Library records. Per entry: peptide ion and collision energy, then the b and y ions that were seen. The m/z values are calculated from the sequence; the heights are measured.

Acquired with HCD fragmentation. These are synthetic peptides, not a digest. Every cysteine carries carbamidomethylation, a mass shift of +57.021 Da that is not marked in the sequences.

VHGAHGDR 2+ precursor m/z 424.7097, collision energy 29
175.12	264 "y1"
237.13	427 "b2"
294.16	32 "b3"
306.65	35 "y6^2"
347.17	63 "y3"
375.18	973 "y7^2"
484.23	105 "y4"
555.26	116 "y5"
612.28	1000 "y6"

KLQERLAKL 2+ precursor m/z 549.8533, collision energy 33
132.10	68 "y1"
242.19	141 "b2"
260.20	153 "y2"
420.26	81 "b7^2"
429.26	88 "y7^2"
484.31	813 "b8^2"
485.81	74 "y8^2"
600.42	87 "y5"
655.39	79 "b5"
729.46	207 "y6"
768.47	60 "b6"
839.51	579 "b7"
857.52	1000 "y7"
970.60	863 "y8"

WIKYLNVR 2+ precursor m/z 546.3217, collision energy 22
175.12	60 "y1"
300.17	395 "b2"
388.23	69 "y3"
396.74	735 "y6^2"
453.28	87 "y7^2"
501.31	129 "y4"
591.33	82 "b4"
664.38	494 "y5"
792.47	1000 "y6"

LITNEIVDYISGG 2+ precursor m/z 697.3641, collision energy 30
133.06	404 "y2"
220.09	1000 "y3"
227.18	203 "b2"
333.18	147 "y4"
442.27	53 "b4"
571.31	324 "b5"
684.39	196 "b6"
783.46	87 "b7"
898.49	474 "b8"
1061.55	121 "b9"
1280.64	64 "y12"

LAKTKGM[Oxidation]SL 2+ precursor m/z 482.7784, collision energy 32
132.10	158 "y1"
185.13	488 "b2"
219.13	330 "y2"
373.72	88 "b7^2"
390.72	850 "y7^2"
417.23	236 "b8^2"
426.24	901 "y8^2"
542.37	64 "b5"
551.29	173 "y5"
652.33	926 "y6"
746.42	70 "b7"
780.43	1000 "y7"
833.45	115 "b8"
851.47	777 "y8"

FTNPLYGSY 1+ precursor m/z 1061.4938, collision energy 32
182.08	96 "y1"
249.12	168 "b2"
269.11	317 "y2"
326.13	120 "y3"
363.17	723 "b3"
460.22	967 "b4"
489.20	379 "y4"
573.30	255 "b5"
602.28	77 "y5"
699.33	1000 "y6"
736.37	127 "b6"
793.39	70 "b7"
813.38	35 "y7"
880.42	48 "b8"

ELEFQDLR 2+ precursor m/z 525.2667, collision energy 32
175.12	275 "y1"
243.13	234 "b2"
266.15	25 "y4^2"
288.20	700 "y2"
339.68	105 "y5^2"
372.18	51 "b3"
403.23	576 "y3"
531.29	685 "y4"
678.36	1000 "y5"
807.40	898 "y6"
920.48	45 "y7"

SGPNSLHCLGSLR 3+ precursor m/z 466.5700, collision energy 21
145.06	242 "b2"
175.12	19 "y1"
353.19	36 "y6^2"
356.16	35 "b4"
421.72	116 "y7^2"
427.18	49 "b8^2"
478.26	150 "y8^2"
521.78	239 "y9^2"
545.34	36 "y5"
578.80	240 "y10^2"
627.32	1000 "y11^2"
655.84	266 "y12^2"
705.37	63 "y6"

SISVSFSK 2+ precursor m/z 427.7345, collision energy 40
147.11	1000 "y1"
201.12	721 "b2"
234.14	757 "y2"
381.21	281 "y3"
468.25	597 "y4"
654.35	493 "y6"

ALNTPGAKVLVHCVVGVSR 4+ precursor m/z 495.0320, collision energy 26
175.12	28 "y1"
185.13	230 "b2"
262.15	9 "y2"
299.17	19 "b3"
361.22	8 "y3"
388.71	19 "y7^2"
418.24	87 "y4"
457.24	116 "y8^2"
494.29	27 "y14^3"
517.31	136 "y5"
526.64	981 "y15^3"
560.32	286 "y16^3"
563.31	34 "y10^2"
598.33	1000 "y17^3"
612.85	38 "y11^2"
616.38	79 "y6"
636.03	198 "y18^3"
676.90	34 "y12^2"
712.41	11 "y13^2"
740.92	74 "y14^2"
776.41	119 "y7"
789.45	728 "y15^2"
839.97	11 "y16^2"
913.47	47 "y8"
1012.54	19 "y9"
1125.62	9 "y10"

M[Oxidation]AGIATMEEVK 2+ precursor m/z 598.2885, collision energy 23
147.11	87 "y1"
219.08	597 "b2"
246.18	91 "y2"
276.10	214 "b3"
375.22	36 "y3"
389.19	407 "b4"
460.22	136 "b5"
489.25	8 "y9^2"
504.27	60 "y4"
561.27	25 "b6"
635.31	100 "y5"
692.31	14 "b7"
736.35	334 "y6"
807.39	1000 "y7"
821.35	12 "b8"
920.48	183 "y8"
950.40	42 "b9"
977.50	583 "y9"
1048.53	82 "y10"